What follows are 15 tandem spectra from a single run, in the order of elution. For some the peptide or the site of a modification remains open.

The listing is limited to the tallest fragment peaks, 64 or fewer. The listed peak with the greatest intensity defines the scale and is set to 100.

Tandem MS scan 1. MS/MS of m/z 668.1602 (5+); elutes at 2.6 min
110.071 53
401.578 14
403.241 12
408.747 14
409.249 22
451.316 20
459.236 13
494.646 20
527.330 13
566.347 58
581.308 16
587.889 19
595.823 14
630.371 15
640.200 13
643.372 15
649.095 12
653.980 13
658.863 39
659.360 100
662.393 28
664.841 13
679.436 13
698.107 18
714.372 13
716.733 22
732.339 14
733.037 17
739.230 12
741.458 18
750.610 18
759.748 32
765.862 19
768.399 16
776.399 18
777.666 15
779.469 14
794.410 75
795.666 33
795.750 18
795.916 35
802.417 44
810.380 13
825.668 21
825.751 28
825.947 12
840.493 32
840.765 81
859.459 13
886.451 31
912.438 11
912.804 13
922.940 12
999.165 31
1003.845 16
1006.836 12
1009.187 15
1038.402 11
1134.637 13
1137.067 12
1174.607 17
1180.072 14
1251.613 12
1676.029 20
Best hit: [+304.2071]-ERPPPPAK[+304.2071]PPPDEEEEDHIDK[+304.2071] selected as M+2
Conf.: 0.75
Next best: none in contention
Marked peaks:
  110.071 H immonium
  408.747 y4++
  409.249 y4++ isotope
  451.316 y1
  494.646 b8+++
  566.347 y2
  662.393 y3-NH3
  679.436 y3
  741.458 b8++
  1251.613 b17-NH3++
  1676.029 b10

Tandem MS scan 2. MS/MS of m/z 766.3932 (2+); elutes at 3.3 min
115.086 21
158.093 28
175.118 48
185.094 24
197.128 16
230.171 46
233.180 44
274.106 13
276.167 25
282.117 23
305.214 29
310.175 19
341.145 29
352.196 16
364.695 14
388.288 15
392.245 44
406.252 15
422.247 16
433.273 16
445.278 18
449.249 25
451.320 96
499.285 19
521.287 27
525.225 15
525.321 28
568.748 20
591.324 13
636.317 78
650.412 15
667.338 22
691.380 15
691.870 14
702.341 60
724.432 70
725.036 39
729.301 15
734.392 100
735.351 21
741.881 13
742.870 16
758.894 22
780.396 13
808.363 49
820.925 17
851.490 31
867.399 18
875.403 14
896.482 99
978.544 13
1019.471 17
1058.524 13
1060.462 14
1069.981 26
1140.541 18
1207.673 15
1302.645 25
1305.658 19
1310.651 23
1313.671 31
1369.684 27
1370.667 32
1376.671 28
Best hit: [+304.2071]-SEN[+0.9840]GDSWK[+304.2071]
Conf.: 0.95
Next best: none in contention
Marked peaks:
  305.214 intact tag
  392.245 b1
  451.320 y1
  521.287 b2
  636.317 b3
  724.432 y3
  808.363 b5
  896.482 y5
  1140.541 y7

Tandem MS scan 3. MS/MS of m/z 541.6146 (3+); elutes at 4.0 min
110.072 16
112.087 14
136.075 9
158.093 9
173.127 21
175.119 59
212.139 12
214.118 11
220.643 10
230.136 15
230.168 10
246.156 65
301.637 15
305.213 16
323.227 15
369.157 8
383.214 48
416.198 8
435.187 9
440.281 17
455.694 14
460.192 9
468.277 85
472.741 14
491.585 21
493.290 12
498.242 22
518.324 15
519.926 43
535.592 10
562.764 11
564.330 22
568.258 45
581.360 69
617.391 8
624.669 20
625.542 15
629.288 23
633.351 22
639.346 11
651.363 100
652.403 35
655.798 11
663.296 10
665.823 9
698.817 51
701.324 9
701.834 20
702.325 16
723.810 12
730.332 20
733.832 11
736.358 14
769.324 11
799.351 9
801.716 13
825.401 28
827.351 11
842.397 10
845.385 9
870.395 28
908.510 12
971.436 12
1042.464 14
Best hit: [+304.2071]-YLATAS[-18.0106]TMDHAR
Conf.: 0.80
Next best: none in contention
Marked peaks:
  110.072 H immonium
  112.087 R-NH3 immonium
  136.075 Y immonium
  158.093 y1-NH3
  175.119 y1
  246.156 y2
  305.213 intact tag
  383.214 y3
  440.281 a1
  468.277 b1
  498.242 y4
  581.360 b2
  629.288 y5
  652.403 b3
  730.332 y6
  799.351 y7
  870.395 y8
  971.436 y9
  1042.464 y10

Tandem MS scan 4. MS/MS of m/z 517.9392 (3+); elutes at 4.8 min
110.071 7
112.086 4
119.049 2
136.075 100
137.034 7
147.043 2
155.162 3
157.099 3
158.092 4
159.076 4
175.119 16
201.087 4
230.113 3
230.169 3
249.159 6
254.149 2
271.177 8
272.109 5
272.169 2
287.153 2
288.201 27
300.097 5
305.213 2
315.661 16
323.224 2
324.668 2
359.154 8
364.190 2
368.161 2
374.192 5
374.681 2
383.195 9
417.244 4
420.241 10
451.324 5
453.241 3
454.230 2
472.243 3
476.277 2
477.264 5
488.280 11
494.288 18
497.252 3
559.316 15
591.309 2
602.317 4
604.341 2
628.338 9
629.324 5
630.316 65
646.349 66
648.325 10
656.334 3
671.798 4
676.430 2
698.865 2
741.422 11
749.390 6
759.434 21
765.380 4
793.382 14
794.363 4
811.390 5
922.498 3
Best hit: no confident match

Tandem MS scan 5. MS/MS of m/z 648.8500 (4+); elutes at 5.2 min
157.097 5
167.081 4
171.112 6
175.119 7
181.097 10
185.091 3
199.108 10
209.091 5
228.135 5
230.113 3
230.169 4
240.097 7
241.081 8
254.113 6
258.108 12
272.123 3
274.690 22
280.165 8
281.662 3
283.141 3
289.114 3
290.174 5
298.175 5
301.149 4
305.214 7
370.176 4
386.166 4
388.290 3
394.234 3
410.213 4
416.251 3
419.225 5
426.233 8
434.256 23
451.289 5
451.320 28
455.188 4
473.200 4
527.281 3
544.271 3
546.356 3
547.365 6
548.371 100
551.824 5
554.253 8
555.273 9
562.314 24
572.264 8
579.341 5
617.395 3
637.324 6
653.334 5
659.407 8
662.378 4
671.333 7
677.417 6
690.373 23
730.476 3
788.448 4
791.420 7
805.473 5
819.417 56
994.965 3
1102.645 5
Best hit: [+304.2071]-EQQEPSSGGSVVPTVQEPK[+304.2071] selected as M+1
Conf.: 0.99
Next best: none in contention
Marked peaks:
  157.097 int(PS-CO)
  167.081 int(PS-H2O)
  171.112 int(PT-CO)
  181.097 int(PT-H2O)
  185.091 int(PS)
  199.108 int(PT)
  228.135 int(VQ)
  230.113 int(QE-CO)
  240.097 int(QE-H2O)
  254.113 int(PSS-H2O)
  258.108 int(QE)
  272.123 int(PSS)
  274.690 y2++
  280.165 int(VPT-H2O)
  289.114 int(SSGG)
  298.175 int(VPT)
  301.149 int(GGSV)
  305.214 intact tag
  386.166 int(QQE)
  394.234 y4-H2O++
  426.233 int(PTVQ)
  434.256 b1
  451.320 y1
  473.200 int(PSSGGS)
  548.371 y2
  551.824 y7++
  555.273 int(PTVQE)
  562.314 b2
  659.407 y3-H2O
  662.378 a3
  677.417 y3
  690.373 b3
  788.448 y4-NH3
  791.420 a4
  805.473 y4
  819.417 b4
  1102.645 y7

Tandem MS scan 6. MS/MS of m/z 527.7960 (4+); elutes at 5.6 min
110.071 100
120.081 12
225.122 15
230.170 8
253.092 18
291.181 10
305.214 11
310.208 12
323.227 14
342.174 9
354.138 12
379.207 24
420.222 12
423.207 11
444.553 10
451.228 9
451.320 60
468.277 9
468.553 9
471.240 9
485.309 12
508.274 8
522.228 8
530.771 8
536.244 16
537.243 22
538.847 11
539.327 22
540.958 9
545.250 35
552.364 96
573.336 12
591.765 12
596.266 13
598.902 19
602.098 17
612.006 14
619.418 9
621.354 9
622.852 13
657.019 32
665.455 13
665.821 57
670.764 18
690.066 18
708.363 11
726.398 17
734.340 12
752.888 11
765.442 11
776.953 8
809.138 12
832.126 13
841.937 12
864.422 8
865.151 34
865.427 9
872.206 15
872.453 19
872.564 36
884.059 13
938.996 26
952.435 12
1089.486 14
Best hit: LQHLENELTHDIITK[+304.2071]
Conf.: 0.90
Next best: none in contention
Marked peaks:
  110.071 H immonium
  225.122 b2-NH3
  305.214 intact tag
  354.138 int(THD)
  379.207 b3
  451.320 y1
  530.771 b9-H2O++
  552.364 y2
  665.455 y3
  665.821 b11++
  864.422 b7
  865.427 b7 isotope

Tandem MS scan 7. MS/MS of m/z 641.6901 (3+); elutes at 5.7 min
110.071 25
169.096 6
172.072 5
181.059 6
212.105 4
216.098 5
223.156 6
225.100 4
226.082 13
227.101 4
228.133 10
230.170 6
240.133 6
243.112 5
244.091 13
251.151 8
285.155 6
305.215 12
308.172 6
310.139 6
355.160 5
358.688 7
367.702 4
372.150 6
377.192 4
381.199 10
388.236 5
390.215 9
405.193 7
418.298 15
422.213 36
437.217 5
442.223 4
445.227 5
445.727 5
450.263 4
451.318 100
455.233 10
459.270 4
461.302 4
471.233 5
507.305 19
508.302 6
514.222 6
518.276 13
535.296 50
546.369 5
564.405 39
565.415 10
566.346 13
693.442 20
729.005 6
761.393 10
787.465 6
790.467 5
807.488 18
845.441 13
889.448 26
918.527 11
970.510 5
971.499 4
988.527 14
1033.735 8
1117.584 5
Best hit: NGLHLPEQVQNEIK[+304.2071]
Conf.: 0.99
Next best: none in contention
Marked peaks:
  110.071 H immonium
  172.072 b2
  216.098 int(NE-CO)
  223.156 int(LH-CO)
  226.082 int(NE-H2O)
  227.101 int(PE)
  228.133 int(QV)
  244.091 int(NE)
  251.151 int(LH)
  285.155 b3
  305.215 intact tag
  308.172 int(GLH)
  355.160 int(PEQ)
  372.150 int(QNE)
  381.199 b7++
  405.193 b4-NH3
  422.213 b4
  445.227 b8++
  445.727 b8++ isotope
  451.318 y1
  459.270 y5-H2O++
  507.305 a5
  518.276 b5-NH3
  535.296 b5
  564.405 y2
  693.442 y3
  761.393 b7
  790.467 y4-NH3
  807.488 y4
  889.448 b8
  918.527 y5-NH3
  970.510 b9-H2O
  971.499 b9-NH3
  988.527 b9

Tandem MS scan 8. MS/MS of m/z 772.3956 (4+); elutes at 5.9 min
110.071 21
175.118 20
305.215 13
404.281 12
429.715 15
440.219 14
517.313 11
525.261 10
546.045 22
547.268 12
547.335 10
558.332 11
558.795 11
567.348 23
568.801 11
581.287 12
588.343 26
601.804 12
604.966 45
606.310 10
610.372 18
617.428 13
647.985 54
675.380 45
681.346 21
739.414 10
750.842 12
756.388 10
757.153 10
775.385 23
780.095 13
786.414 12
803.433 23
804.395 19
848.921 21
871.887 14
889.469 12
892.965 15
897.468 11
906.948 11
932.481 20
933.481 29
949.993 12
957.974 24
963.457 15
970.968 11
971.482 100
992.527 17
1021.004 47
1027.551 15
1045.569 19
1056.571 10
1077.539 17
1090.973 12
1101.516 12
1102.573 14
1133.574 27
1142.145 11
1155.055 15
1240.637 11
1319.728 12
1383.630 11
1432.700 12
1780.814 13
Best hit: [+304.2071]-DVGC[+57.0215]SGLHRPQTEAEVLEQSAQTLR selected as M+1
Conf.: 0.90
Next best: none in contention
Marked peaks:
  110.071 H immonium
  175.118 y1
  305.215 intact tag
  517.313 y4
  581.287 b13+++
  588.343 y5
  604.966 b14+++
  647.985 b15+++
  675.380 y6
  756.388 b11++
  786.414 y7-NH3
  803.433 y7
  804.395 b19+++
  906.948 b14++
  932.481 y8
  933.481 y8 isotope
  971.482 b15++
  1021.004 b16++
  1027.551 y9-H2O
  1045.569 y9
  1077.539 b17++
  1133.574 b18-NH3++

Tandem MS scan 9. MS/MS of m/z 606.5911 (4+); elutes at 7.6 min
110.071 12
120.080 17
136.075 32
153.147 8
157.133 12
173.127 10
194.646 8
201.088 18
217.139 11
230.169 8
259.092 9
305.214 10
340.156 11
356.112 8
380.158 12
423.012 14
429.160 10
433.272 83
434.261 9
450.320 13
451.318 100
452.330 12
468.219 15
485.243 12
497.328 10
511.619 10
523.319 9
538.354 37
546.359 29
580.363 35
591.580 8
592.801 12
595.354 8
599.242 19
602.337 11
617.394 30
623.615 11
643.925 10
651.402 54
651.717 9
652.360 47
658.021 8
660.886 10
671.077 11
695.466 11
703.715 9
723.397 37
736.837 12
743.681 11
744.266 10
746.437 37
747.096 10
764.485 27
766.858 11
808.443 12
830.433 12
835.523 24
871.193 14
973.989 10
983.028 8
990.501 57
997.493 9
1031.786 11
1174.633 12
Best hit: [+304.2071]-QLAEEDLAQ[+0.9840]QRALAEK[+304.2071] selected as M+1
Conf.: 0.45
Next best: [+304.2071]-QLAEEDLAQQ[+0.9840]RALAEK[+304.2071] selected as M+1 - 0.40
Marked peaks, taking the likeliest candidate:
  201.088 int(AE)
  259.092 int(EE)
  305.214 intact tag
  433.272 b1
  451.318 y1
  485.243 int(AQ[+0.9840]QR)
  546.359 b2
  580.363 y2
  617.394 b3
  651.402 y3
  746.437 b4
  764.485 y4
  830.433 y12-NH3++
  835.523 y5
  990.501 b6
  1174.633 b8

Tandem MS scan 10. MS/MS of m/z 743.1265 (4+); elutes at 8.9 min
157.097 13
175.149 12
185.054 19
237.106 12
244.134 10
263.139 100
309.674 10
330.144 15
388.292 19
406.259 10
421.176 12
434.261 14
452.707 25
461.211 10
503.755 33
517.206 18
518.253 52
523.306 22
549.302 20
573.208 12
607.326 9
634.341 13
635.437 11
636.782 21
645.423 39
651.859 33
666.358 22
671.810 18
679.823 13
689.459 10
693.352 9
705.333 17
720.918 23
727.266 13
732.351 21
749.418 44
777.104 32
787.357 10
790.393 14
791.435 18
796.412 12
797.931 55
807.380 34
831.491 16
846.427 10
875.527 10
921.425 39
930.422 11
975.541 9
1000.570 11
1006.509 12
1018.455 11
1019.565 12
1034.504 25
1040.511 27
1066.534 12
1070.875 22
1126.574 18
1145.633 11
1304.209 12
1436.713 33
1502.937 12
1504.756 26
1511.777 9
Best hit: [+304.2071]-ENGSDNLPSSAGSGDK[+304.2071]PLSDPAPF selected as M+2
Conf.: 0.90
Next best: none in contention
Marked peaks:
  263.139 y2
  406.259 a1
  434.261 b1
  796.412 y13++
  807.380 b5
  921.425 b6
  1006.509 a7
  1034.504 b7

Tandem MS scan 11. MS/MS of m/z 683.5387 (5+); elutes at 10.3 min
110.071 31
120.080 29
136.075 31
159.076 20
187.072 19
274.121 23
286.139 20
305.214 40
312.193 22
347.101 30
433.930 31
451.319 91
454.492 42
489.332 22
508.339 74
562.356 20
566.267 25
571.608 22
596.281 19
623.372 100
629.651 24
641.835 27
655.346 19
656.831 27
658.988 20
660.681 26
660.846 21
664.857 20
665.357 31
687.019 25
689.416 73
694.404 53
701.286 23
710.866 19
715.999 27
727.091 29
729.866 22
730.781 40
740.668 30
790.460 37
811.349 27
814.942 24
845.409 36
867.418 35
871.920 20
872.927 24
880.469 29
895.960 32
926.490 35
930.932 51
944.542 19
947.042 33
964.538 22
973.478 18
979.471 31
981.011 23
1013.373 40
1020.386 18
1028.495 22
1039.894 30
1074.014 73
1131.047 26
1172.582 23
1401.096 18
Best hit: [+304.2071]-LAAETSQGQHMGTDELDGLLC[+57.0215]GEAN[+0.9840]GK[+304.2071] selected as M+2
Conf.: 0.70
Next best: none in contention
Marked peaks:
  110.071 H immonium
  286.139 int(LDG)
  305.214 intact tag
  312.193 y3++
  347.101 int(C[+57.0215]GE)
  451.319 y1
  489.332 b2
  508.339 y2
  623.372 y3
  655.346 b10-H2O++
  689.416 b4
  694.404 y4
  710.866 y11-H2O++
  729.866 b11++
  790.460 b5
  880.469 y6
  930.932 b15++

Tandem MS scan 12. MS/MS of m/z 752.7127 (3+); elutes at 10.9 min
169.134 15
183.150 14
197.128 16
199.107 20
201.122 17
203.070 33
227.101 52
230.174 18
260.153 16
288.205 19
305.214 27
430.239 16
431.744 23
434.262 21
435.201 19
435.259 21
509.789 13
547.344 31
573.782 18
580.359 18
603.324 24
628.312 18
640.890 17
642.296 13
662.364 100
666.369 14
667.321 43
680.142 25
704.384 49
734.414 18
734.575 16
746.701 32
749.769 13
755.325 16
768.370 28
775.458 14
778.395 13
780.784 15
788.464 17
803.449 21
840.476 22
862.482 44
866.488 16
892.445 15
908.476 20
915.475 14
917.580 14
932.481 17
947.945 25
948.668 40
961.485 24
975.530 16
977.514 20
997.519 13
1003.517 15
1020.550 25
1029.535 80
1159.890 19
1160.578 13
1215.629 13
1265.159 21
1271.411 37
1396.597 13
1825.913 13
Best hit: [+304.2071]-ELDLSDANPEVTMTM[+15.9949]LR selected as M+1
Conf.: 0.80
Next best: [+304.2071]-ELDLSDANPEVTM[+15.9949]TMLR selected as M+1 - 0.20
Marked peaks, taking the likeliest candidate:
  288.205 y2
  305.214 intact tag
  434.262 b1
  547.344 b2
  662.364 b3
  667.321 y5
  746.701 precursor-NH3+++
  768.370 y6
  775.458 b4
  803.449 y7-CH4SO
  862.482 b5
  977.514 b6

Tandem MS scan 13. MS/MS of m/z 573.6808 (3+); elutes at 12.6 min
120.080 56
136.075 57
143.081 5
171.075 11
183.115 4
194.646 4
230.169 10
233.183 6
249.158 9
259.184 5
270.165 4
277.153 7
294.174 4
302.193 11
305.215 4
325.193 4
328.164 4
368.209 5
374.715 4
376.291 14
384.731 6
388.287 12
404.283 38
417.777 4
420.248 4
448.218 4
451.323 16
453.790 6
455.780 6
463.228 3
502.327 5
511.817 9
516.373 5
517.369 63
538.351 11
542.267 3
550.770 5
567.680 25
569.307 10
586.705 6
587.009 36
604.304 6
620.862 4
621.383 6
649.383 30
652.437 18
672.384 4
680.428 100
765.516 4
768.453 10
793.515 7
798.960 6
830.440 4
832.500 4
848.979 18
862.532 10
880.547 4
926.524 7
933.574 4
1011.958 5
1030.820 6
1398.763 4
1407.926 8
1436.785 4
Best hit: [+304.2071]-VLYLSAFT[-18.0106]SK[+304.2071]
Conf.: 0.80
Next best: [+304.2071]-VLYLSAFTS[-18.0106]K[+304.2071] - 0.05
Marked peaks, taking the likeliest candidate:
  120.080 F immonium
  136.075 Y immonium
  143.081 int(T[-18.0106]S-CO)
  171.075 int(T[-18.0106]S)
  249.158 int(LY-CO)
  277.153 int(LY)
  302.193 y3-H2O++
  305.215 intact tag
  376.291 a1
  384.731 y4++
  404.283 b1
  420.248 y5++
  451.323 y1
  517.369 b2
  538.351 y2
  567.680 precursor-H2O+++
  621.383 y3
  649.383 y9-H2O++
  652.437 a3
  680.428 b3
  765.516 a4
  768.453 y4
  793.515 b4
  862.532 b5-H2O
  880.547 b5
  926.524 y6
  933.574 b6-H2O

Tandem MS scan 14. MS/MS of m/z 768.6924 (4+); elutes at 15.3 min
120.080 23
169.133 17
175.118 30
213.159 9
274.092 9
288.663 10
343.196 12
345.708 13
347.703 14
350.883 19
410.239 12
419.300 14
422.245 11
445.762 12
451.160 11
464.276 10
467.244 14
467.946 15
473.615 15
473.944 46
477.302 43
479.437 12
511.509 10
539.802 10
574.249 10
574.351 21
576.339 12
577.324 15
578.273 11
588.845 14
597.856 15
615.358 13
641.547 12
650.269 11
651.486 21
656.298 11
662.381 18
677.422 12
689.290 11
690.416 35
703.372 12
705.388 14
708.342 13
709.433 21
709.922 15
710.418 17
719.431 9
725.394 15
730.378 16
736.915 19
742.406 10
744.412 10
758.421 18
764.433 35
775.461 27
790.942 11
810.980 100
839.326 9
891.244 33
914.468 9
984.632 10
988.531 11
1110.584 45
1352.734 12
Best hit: [+304.2071]-K[+304.2071]TDPWSLLAVLGAPVPSDLQAQR selected as M+1
Conf.: 0.90
Next best: none in contention
Marked peaks:
  175.118 y1
  477.302 b3++
  615.358 y5
  662.381 b6++
  709.922 b7-H2O++
  710.418 b7-NH3++
  730.378 y6
  775.461 b8++
  810.980 b9++
  914.468 y8
  1110.584 y10

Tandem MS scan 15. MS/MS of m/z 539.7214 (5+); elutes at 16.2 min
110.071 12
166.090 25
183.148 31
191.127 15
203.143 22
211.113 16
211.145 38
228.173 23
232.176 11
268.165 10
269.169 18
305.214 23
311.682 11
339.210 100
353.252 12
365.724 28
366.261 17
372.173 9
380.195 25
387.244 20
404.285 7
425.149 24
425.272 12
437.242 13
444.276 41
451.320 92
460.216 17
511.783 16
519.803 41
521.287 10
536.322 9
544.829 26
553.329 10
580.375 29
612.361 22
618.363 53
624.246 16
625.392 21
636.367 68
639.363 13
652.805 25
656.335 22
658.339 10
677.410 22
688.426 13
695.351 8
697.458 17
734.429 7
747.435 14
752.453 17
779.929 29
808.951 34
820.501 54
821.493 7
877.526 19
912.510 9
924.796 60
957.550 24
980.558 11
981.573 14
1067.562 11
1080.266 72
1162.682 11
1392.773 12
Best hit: [+304.2071]-VMTIAPGLFGTPLLTSLPEK[+304.2071] selected as M+1
Conf.: 0.85
Next best: none in contention
Marked peaks:
  268.165 int(PGL)
  305.214 intact tag
  339.210 y3++
  387.244 y4-NH3++
  404.285 b1
  425.272 int(TPLL)
  451.320 y1
  618.363 b3-H2O
  625.392 int(PLLTSL)
  636.367 b3
  677.410 y3
  820.501 b5
  877.526 y5
  1392.773 b11

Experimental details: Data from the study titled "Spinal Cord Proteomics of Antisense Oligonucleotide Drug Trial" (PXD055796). The sample is from Homo sapiens. For digestion, trypsin was used. Instrument: Orbitrap Astral (fragmentation by HCD).